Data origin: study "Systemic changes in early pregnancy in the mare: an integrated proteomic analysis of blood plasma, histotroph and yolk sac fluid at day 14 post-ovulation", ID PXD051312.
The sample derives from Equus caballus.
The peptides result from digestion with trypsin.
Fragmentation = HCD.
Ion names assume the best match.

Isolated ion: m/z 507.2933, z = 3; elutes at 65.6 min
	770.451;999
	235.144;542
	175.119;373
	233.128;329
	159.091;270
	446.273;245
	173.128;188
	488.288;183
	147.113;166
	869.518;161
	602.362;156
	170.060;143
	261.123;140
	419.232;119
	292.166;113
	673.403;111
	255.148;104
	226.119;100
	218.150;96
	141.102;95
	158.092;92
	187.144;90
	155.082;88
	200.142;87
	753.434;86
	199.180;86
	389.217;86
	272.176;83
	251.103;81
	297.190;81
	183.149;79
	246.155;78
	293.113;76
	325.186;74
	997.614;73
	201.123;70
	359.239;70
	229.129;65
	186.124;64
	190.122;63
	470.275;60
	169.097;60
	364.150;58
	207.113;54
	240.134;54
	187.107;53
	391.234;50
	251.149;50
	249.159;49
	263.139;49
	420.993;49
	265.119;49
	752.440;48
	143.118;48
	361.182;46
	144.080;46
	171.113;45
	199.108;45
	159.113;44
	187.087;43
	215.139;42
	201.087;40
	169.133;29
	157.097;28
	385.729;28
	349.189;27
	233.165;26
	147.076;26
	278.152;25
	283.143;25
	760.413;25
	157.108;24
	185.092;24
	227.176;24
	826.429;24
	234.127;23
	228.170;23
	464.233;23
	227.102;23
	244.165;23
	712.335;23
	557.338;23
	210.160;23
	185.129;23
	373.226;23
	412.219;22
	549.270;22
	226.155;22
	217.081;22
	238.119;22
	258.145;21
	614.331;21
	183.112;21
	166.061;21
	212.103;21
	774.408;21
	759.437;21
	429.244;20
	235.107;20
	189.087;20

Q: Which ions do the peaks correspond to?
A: y1-H2O (157.108), y1-NH3 (158.092), y1 (175.119), internal PAG (226.119), y2-NH3 (229.129), a2 (235.144), y2 (246.155), b2 (263.139), internal VPAG (325.186), y3 (359.239), y8^2 (385.729), internal PYK (389.217), internal YKV (391.234), internal PAGVS (412.219), y4-NH3 (429.244), y4 (446.273), internal VPYK (488.288), y6 (602.362), y7 (673.403), y8-H2O (752.440), y8 (770.451), y9 (869.518), y10 (997.614)

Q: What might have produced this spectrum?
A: {"YVPYKVPAGVSLAR": 0.99}